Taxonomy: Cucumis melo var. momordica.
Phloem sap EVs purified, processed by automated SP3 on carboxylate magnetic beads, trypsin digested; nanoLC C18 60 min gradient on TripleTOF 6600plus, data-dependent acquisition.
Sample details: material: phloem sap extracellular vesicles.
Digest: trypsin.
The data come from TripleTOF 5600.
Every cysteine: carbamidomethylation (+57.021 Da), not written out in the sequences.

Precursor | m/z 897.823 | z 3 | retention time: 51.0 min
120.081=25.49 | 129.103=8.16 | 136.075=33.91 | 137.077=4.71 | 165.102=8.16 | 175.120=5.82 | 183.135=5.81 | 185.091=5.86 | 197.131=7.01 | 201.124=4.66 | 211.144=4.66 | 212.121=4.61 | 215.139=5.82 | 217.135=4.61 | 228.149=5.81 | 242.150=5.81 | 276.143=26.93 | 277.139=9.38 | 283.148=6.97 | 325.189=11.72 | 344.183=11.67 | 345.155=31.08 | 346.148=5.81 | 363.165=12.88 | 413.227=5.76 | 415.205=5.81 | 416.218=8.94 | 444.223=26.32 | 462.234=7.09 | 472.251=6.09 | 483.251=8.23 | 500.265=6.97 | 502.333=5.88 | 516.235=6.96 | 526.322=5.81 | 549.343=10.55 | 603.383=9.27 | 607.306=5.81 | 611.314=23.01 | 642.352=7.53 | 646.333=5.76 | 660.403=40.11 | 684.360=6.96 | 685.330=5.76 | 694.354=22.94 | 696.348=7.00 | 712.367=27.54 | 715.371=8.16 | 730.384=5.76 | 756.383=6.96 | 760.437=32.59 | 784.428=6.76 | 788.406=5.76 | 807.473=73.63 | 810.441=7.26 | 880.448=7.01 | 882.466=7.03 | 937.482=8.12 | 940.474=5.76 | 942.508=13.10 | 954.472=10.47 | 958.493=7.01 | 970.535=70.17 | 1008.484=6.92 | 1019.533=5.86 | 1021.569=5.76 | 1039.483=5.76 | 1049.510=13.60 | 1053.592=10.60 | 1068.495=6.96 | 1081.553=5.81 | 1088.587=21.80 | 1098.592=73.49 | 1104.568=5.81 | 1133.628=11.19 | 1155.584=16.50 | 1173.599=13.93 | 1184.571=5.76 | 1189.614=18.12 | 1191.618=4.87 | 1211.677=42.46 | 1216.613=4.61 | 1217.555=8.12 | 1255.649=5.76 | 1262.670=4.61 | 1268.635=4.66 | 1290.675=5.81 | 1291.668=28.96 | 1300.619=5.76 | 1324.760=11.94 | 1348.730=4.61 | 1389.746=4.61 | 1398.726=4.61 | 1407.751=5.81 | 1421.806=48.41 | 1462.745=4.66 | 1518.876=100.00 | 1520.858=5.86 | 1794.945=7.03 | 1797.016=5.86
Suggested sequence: FQSVPVQTGQTPPLLQYFGTLLTR
Estimated probability: 0.99
Runners-up: -
Molecular formula: C125H195N31O35; Calculated monoisotopic mass: 2690.4432 Da; Bonds covered: 13 of 23; Observed mass: 2690.447 Da; Residues whose order the peaks leave open: F1-S3, P5-T11, L21-T23
Annotation: y1 = 175.120, y4 = 502.333, y5 = 603.383, y6 = 660.403, y7 = 807.473, y8 = 970.535, y9 = 1098.592, y10 = 1211.677, y11 = 1324.760, y12 = 1421.806, y13 = 1518.876, b3 = 363.165, b4 = 462.234, b11 = 1173.599, b3-18 = 345.155, b4-18 = 444.223, b11-18 = 1155.584, internal PL = 211.144, internal TL = 215.139, internal LQ = 242.150, internal PVQ = 325.189, internal PPLLQ = 549.343, internal PVQTGQ = 611.314, immonium F = 120.081, immonium Y = 136.075